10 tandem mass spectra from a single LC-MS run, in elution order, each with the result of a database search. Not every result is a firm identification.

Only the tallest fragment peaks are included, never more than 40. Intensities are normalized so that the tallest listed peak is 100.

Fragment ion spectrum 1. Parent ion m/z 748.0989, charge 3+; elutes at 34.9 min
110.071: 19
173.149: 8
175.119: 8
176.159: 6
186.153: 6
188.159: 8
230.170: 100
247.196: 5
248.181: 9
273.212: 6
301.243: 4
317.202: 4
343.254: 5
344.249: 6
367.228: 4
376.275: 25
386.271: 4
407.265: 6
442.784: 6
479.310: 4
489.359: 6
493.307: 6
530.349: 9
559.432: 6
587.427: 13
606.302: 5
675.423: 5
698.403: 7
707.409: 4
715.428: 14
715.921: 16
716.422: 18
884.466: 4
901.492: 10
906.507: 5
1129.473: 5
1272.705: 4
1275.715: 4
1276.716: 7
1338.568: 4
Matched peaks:
y1 +K[TMT6plex] 376.275
y2 +I 489.359
y6 906.507
b1 +[TMT6plex]-K[TMT6plex] 587.427
b3^2 +PE 407.265
b4^2 +A 442.784
b5^2 +T 493.307
a1 559.432
immonium H 110.071
intact tag 230.170
Leading candidate: [TMT6plex]-K[TMT6plex]PEATVNHSNSEIK[TMT6plex] picked at isotope +1 0.99

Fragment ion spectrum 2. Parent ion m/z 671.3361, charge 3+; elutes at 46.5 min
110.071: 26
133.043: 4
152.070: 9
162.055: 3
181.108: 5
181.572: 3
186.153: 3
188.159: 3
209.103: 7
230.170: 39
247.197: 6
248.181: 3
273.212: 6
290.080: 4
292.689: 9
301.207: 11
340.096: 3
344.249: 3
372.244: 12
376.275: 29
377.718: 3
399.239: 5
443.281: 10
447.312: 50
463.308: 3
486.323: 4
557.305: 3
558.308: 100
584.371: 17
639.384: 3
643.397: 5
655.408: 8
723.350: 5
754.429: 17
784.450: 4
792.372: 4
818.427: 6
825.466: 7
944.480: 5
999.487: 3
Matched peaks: nothing assigned
Leading candidate: unassigned

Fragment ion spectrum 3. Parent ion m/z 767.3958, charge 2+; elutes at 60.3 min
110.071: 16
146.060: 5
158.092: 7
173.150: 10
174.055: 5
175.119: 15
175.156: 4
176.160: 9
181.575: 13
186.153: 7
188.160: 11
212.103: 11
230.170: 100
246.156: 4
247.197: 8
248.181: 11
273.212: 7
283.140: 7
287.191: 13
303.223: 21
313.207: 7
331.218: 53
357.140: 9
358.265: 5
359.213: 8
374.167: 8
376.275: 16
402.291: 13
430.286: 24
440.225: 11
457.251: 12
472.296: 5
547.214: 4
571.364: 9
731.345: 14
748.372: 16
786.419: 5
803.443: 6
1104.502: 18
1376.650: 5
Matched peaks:
y1 +R 175.119
y2 +A 246.156
y4 +PN 457.251
y6 +W[Trp->Kynurenin]T 748.372
y10 1104.502
b1 +[TMT6plex]-T 331.218
b2 +V 430.286
b6 786.419
y1-17 158.092
y4-17 440.225
y6-17 731.345
a1 303.223
a2 402.291
internal PNA 283.140
internal PGSD 357.140
internal PGSDW[Trp->Kynurenin] 547.214
intact tag 230.170
Leading candidate: [TMT6plex]-TVPGSDW[Trp->Kynurenin]TPNAR 0.90

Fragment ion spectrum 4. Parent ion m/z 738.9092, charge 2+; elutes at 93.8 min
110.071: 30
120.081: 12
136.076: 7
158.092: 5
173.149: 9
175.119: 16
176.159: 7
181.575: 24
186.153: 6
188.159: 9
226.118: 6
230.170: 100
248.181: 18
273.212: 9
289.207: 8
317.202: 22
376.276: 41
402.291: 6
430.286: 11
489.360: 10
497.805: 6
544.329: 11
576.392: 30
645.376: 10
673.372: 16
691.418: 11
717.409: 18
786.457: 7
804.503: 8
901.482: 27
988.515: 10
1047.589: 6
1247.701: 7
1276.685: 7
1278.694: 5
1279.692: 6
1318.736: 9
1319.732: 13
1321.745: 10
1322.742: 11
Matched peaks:
y1 +R 175.119
y1-17 158.092
a1 273.212
intact tag 230.170
Leading candidate: [TMT6plex]-ATLDQMAVLER picked at isotope +1 0.60 / [TMT6plex]-ATSM[Oxidation]LGSVRGPR 0.05

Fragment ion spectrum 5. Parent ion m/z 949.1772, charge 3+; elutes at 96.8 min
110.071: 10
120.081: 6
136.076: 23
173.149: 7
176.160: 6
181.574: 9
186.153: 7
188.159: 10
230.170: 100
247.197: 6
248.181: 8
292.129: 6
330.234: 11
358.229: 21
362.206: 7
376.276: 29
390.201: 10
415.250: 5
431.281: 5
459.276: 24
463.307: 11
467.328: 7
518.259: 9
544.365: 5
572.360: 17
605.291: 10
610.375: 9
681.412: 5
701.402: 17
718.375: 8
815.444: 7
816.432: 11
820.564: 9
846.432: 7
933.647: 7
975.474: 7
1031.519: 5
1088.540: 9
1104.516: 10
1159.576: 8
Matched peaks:
y1 +K[TMT6plex] 376.276
y3 +SK[TMT6plex] 820.564
y4 +I 933.647
y4^2 467.328
b1 +[TMT6plex]-Q 358.229
b2 +T 459.276
b3 +I 572.360
b4 +E 701.402
b5 +N 815.444
b7 +SQ[Deamidated] 1031.519
b8 +G 1088.540
b9 +A 1159.576
a1 330.234
a2 431.281
a3 544.365
internal YQ 292.129
immonium F 120.081
immonium Y 136.076
intact tag 230.170
Leading candidate: [TMT6plex]-QTIENSQ[Deamidated]GAYQEAFDISK[TMT6plex]K[TMT6plex] 0.65 / [TMT6plex]-QTIEN[Deamidated]SQGAYQEAFDISK[TMT6plex]K[TMT6plex] 0.35

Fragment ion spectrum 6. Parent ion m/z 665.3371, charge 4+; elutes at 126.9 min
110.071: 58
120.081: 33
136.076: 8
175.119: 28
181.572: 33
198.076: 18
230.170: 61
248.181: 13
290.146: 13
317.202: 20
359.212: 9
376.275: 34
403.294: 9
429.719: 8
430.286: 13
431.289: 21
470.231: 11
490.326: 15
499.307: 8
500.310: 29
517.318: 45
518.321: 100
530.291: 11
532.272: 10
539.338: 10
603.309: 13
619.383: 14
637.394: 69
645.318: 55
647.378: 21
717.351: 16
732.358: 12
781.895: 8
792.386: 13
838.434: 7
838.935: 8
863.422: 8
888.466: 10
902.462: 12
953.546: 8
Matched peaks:
y1 +R 175.119
y2 +D 290.146
y4 +LE 532.272
y5 +A 603.309
y6 +N 717.351
b2 +[TMT6plex]-WN 530.291
b3 +D 645.318
b4 +F 792.386
b5 +A 863.422
b10^2 732.358
b11^2 +V 781.895
b12^2 +I 838.434
b13^2 +Q 902.462
immonium H 110.071
immonium F 120.081
intact tag 230.170
b12^2+i 838.935
Leading candidate: [TMT6plex]-WNDFAEDSLRVIQHNALEDR picked at isotope +1 0.99

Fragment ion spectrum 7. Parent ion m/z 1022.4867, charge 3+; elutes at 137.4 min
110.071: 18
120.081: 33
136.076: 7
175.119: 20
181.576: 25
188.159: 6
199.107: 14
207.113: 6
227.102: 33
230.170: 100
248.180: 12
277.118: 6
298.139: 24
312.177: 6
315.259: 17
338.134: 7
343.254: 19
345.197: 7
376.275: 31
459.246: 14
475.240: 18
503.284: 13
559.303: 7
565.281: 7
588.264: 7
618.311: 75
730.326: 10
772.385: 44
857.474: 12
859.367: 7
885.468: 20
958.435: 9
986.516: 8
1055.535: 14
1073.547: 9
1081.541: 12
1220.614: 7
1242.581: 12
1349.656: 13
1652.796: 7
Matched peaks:
y1 +R 175.119
y2 +H 312.177
y3 +F 459.246
b1 +[TMT6plex]-I 343.254
b2 +C[Carbamidomethyl] 503.284
b3 +D 618.311
b5 +PG 772.385
b6 +L 885.468
b7 +T 986.516
b8 +S 1073.547
b9 +F 1220.614
b10 +E 1349.656
y15-64 1652.796
b8-18 1055.535
a1 315.259
a6 857.474
internal FE 277.118
immonium H 110.071
immonium F 120.081
intact tag 230.170
Leading candidate: [TMT6plex]-IC[Carbamidomethyl]DPGLTSFEP[Oxidation]EALGNLVEGM[Oxidation]DFHR 0.30

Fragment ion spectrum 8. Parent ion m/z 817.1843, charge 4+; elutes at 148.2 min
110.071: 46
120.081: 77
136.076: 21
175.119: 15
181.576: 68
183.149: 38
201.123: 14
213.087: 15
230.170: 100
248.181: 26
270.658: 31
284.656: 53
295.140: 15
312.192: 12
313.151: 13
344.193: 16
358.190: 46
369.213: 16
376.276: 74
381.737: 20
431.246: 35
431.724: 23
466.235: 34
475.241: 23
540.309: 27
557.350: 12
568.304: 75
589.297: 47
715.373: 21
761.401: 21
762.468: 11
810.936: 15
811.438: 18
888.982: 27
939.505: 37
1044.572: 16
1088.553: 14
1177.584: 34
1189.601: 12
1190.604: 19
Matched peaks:
y1 +K[TMT6plex] 376.276
y4 +RET 762.468
y4^2 381.737
y11^2 761.401
y12^2 +V 810.936
y14^2 +GV 888.982
y15^2 +T 939.505
y17^2 +PI 1044.572
b2 +[TMT6plex]-SN 431.246
b3 +H 568.304
b3^2 284.656
b4 +F 715.373
b4^2 358.190
b5^2 +F 431.724
b6^2 +S 475.241
b8 +LD 1177.584
b8^2 589.297
b6-18^2 466.235
a3 540.309
internal SL 201.123
internal DP 213.087
internal PIT 312.192
internal PITG 369.213
immonium H 110.071
immonium F 120.081
intact tag 230.170
y12^2+i 811.438
Leading candidate: [TMT6plex]-SNHFFSLDPITGVVTTAEELDRETK[TMT6plex] picked at isotope +1 0.99

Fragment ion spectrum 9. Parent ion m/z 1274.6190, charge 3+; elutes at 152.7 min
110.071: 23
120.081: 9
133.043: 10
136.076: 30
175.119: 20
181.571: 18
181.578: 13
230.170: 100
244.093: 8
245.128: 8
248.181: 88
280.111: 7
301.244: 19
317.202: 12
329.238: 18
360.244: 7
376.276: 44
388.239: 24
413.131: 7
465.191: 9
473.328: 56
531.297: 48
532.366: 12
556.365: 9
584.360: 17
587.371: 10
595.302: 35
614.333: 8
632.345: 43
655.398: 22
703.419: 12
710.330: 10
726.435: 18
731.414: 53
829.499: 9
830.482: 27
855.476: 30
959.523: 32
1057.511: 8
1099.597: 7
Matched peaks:
y1 +K[TMT6plex] 376.276
y2 +P 473.328
y3 +N 587.371
y5 +LE 829.499
b1 +[TMT6plex]-S 317.202
b2 +A 388.239
b4 +PV 584.360
b5 +A 655.398
b6 +A 726.435
b7 +E 855.476
b9 +PF 1099.597
a2 360.244
a4 556.365
immonium F 120.081
immonium C(cam) 133.043
immonium Y 136.076
intact tag 230.170
Leading candidate: [TMT6plex]-SAPVAAEPFLSGTSSNYVEEM[Oxidation]YC[Carbamidomethyl]AWLENPK[TMT6plex] 0.65 / [TMT6plex]-SAPVAAEPFLSGTSSNYVEEMYC[Carbamidomethyl]AW[Oxidation]LENPK[TMT6plex] 0.25

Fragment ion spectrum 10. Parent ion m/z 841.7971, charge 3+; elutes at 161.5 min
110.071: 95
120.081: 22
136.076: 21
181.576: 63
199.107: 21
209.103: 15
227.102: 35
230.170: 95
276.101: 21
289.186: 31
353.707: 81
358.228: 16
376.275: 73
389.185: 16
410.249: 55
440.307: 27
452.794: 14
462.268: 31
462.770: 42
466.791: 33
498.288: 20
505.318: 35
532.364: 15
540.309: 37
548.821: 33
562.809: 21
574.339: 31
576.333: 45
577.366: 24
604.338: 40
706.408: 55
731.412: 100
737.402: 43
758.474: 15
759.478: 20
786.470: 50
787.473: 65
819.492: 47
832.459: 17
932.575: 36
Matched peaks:
y1 +K[TMT6plex] 376.275
y2 +E 505.318
y4 +PE 731.412
y5 +T 832.459
b2 +[TMT6plex]-PL 440.307
b3 +H 577.366
b3^2 289.186
b4 +E 706.408
b4^2 353.707
b5 +L 819.492
b5^2 410.249
b6 +I 932.575
b6^2 466.791
b7^2 +M[Oxidation] 540.309
b8^2 +Q 604.338
internal TP 199.107
internal PE 227.102
internal M[Oxidation]Q 276.101
internal IM[Oxidation]Q 389.185
immonium H 110.071
intact tag 230.170
Leading candidate: [TMT6plex]-PLHELIM[Oxidation]QLLEETPEEK[TMT6plex] 0.99

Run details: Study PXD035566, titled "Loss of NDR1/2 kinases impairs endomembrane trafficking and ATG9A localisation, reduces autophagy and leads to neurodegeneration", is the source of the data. Species: Mus musculus. The study asks how loss of the kinases NDR1 and NDR2 in neurons affects brain proteostasis, endocytosis and autophagy. Hippocampi from five neuron-specific Ndr1/2 double knockout mice and five control littermates at postnatal day 20 were TMT 10-plex labelled and analysed for total proteome and phosphoproteome. Only two runs are deposited: one high-pH fraction of the total proteome acquired with two fragmentation methods. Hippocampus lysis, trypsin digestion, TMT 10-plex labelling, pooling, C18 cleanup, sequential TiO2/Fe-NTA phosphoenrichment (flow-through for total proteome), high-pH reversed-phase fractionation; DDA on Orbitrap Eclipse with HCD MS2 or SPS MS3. Sample conditions: strain: C57BL/6J background; material: hippocampus; time: postnatal day 20; extract: total proteome (phospho-enrichment flow-through), high-pH reversed-phase fraction; tmt mix: 5 control and 5 Ndr1/2 double knockout hippocampi; fraction: high-pH fraction 4. Cleavage enzyme: trypsin. Spectra were acquired by HCD fragmentation; the instrument was Orbitrap Eclipse.